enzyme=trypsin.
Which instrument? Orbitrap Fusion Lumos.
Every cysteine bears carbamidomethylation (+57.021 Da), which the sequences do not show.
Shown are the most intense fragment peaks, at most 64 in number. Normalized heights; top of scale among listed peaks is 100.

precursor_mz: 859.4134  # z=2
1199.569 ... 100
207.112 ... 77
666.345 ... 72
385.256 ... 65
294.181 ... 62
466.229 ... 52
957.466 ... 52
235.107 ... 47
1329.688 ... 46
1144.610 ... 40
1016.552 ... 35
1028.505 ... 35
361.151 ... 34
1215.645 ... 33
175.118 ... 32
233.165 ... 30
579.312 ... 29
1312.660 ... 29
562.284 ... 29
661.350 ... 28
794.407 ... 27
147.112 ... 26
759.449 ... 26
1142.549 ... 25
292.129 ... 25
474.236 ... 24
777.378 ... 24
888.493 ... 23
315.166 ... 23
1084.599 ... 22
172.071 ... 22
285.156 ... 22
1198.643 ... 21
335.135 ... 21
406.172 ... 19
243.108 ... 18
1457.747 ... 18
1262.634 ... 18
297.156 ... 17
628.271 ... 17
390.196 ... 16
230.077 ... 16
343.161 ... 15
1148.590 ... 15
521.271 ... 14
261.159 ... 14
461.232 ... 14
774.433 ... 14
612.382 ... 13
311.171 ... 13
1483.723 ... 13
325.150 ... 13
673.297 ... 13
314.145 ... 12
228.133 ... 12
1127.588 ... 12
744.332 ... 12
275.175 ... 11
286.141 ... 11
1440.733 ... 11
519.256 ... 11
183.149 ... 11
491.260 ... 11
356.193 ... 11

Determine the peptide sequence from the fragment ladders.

Precursor neutral mass is 1716.812 Da (m/z 859.4134, charge state 2+).

y series, reading in from the C-terminus, initial value water plus a proton (19.018):
y1 147.112: +128.094 = K
y2 294.181: +147.069 = F
y4 466.229: +172.048 = a gap that fits D + G (order open)
y5 579.312: +113.083 = L/I
y6 666.345: +87.033 = S
y7 794.407: +128.062 = Q
y8 957.466: +163.059 = Y
y9 1028.505: +71.039 = A
y10 1142.549: +114.044 = N
y11 1199.569: +57.020 = G
y12 1312.660: +113.091 = L/I
y14 1483.723: +171.063 = a gap that fits G + N (order open)
Remaining mass between the last y ion and MH+: 234.10 = a gap that fits A + Y, or F + S, or H + P (order open)

b ions read from the N-terminal end; the starting point is a proton (1.007):
b2 235.107: +234.100 = a gap that fits A + Y, or F + S, or H + P (order open)
b3 292.129: +57.022 = G
b4 406.172: +114.043 = N
b5 519.256: +113.084 = L/I

Reading, N- to C-terminus: <gap 234.100>GNLGNAYQSL<gap 172.048>FK (unresolved stretches are given as masses). I and L are not distinguished.

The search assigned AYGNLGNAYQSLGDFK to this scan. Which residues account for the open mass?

- AY: calculated 234.100, observed 234.100
- GD: calculated 172.048, observed 172.048
Calculated mass 1716.811 Da; observed 1716.812 Da.

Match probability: 0.99
Fragment annotation: y11 (1199.569), a2 (207.112), y6 (666.345), y2 (294.181), y4 (466.229), y8 (957.466), b2 (235.107), y9 (1028.505), y5 (579.312), y12 (1312.660), y5-17 (562.284), y7 (794.407), y1 (147.112), y10 (1142.549), b3 (292.129), y7-17 (777.378), internal-GN (172.071), internal-GNL (285.156), internal-YGN (335.135), b4 (406.172), internal-GNA (243.108), y14 (1483.723), b7-17 (673.297), internal-NL (228.133), b8-17 (744.332), internal-LGD (286.141), b5 (519.256), a5 (491.260), internal-LGNA (356.193)